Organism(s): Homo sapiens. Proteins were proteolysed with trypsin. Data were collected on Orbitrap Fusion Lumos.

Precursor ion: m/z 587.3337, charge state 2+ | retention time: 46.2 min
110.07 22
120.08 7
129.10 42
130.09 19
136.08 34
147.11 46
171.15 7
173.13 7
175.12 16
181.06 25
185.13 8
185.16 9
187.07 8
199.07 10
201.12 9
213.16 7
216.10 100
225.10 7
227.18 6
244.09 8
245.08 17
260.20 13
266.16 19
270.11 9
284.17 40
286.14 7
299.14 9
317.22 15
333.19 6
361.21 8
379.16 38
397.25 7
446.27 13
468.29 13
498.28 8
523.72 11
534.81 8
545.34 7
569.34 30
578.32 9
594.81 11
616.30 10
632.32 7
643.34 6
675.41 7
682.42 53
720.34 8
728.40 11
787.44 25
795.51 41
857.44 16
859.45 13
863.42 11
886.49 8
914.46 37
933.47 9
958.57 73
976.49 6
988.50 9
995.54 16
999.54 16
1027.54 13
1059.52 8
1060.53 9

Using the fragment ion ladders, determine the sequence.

Precursor (2+) at m/z 587.3337: neutral mass 1172.653 Da.

In the y series, reading runs from the C-terminus and begins at water plus a proton (19.018):
y1 147.11: +128.09 = K
y2 284.17: +137.06 = H
y3 397.25: +113.08 = L/I
y4 468.29: +71.04 = A
y5 569.34: +101.05 = T
y6 682.42: +113.08 = L/I
y7 795.51: +113.09 = L/I
y8 958.57: +163.06 = Y
Beyond the last y ion, up to the whole peptide (MH+): 215.09 = possibly N + T, or Q + S

Series: b; read from: N-terminus; start: a proton (1.007):
b2 216.10: +215.09 = possibly N + T, or Q + S
b3 379.16: +163.06 = Y
b ion 1027.54: +648.38 = a gap, not read here
Mass difference, last b ion to MH+ minus H2O: 128.11 = K

The steps fix [215.09]YLLTALHK, where a mass stands for residues that they leave open. I and L are not distinguished.

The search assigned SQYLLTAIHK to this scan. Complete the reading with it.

- SQ: calculated 215.091, observed 215.09
The whole peptide comes to 1172.655 Da, against 1172.653 measured.

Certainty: high
Fragment matches:
| m/z | ion |
|---|---|
| 110.07 | H immonium |
| 129.10 | y1-H2O+ |
| 130.09 | y1-NH3+ |
| 136.08 | Y immonium |
| 147.11 | y1+ |
| 185.13 | AI internal |
| 199.07 | b2-NH3+ |
| 216.10 | b2+ |
| 227.18 | LL internal |
| 266.16 | y2-H2O+ |
| 284.17 | y2+ |
| 379.16 | b3+ |
| 397.25 | y3+ |
| 468.29 | y4+ |
| 569.34 | y5+ |
| 578.32 | precursor-H2O++ |
| 682.42 | y6+ |
| 795.51 | y7+ |
| 958.57 | y8+ |
| 1027.54 | b9+ |